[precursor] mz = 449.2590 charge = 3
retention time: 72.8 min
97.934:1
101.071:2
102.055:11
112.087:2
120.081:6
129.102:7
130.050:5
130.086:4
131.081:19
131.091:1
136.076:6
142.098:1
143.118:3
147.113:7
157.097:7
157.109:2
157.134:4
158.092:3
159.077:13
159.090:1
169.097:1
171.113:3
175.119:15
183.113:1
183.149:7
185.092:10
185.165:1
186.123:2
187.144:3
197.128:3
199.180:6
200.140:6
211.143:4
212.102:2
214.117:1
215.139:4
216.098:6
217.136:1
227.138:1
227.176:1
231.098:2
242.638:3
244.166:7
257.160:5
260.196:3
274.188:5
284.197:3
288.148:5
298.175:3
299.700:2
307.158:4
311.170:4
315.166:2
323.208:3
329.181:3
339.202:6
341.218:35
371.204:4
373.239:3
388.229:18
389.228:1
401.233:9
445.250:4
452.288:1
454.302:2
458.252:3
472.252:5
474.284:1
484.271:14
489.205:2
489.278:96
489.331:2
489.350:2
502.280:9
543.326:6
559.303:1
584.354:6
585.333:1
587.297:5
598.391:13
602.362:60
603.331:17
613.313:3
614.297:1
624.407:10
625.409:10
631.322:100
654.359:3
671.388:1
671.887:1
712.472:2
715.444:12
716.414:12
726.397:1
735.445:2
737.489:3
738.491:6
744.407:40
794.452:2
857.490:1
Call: RMITEIITNVR
Certainty: confident, 99%
PTMs: none
Molecular formula: C57H104N18O17S
Monoisotopic mass: 1344.7548 Da
Matched intensity: 65%
Protein match: Vitellogenin (NEMVEDRAFT_v1g205229, A7S177)
Location: 403-413
Observed mass: 1344.755 Da
Fragment annotation: 102.055 [Imm-E]; 112.087 [Imm-R-NH3]; 157.109 [y1-H2O+]; 158.092 [y1-NH3+]; 175.119 [y1+]; 186.123 [int. NV-CO]; 187.144 [int. IT-CO]; 197.128 [int. IT-H2O]; 199.180 [int. II-CO]; 214.117 [int. NV]; 215.139 [int. IT]; 216.098 [int. TN]; 227.176 [int. II]; 231.098 [int. TE]; 242.638 [b4-H2O++]; 257.160 [y2-NH3+]; 274.188 [y2+]; 288.148 [b2+]; 307.158 [b5-H2O++]; 311.170 [int. ITN-H2O]; 315.166 [int. TNV]; 329.181 [int. ITN]; 371.204 [y3-NH3+]; 373.239 [a3+]; 388.229 [y3+]; 401.233 [b3+]; 472.252 [y4-NH3+]; 474.284 [a4+]; 484.271 [b4-H2O+]; 489.278 [y4+]; 502.280 [b4+]; 584.354 [y5-H2O+]; 585.333 [y5-NH3+]; 602.362 [y5+]; 603.331 [a5+]; 613.313 [b5-H2O+]; 614.297 [b5-NH3+]; 631.322 [b5+]; 715.444 [y6+]; 716.414 [a6+]; 726.397 [b6-H2O+]; 744.407 [b6+]; 857.490 [b7+]

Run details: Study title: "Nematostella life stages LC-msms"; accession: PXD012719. This sample is of Nematostella vectensis origin. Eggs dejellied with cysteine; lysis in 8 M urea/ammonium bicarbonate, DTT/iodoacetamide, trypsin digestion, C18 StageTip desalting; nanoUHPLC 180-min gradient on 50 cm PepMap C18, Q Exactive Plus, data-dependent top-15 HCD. The sample was digested using trypsin. The method of fragmentation was HCD.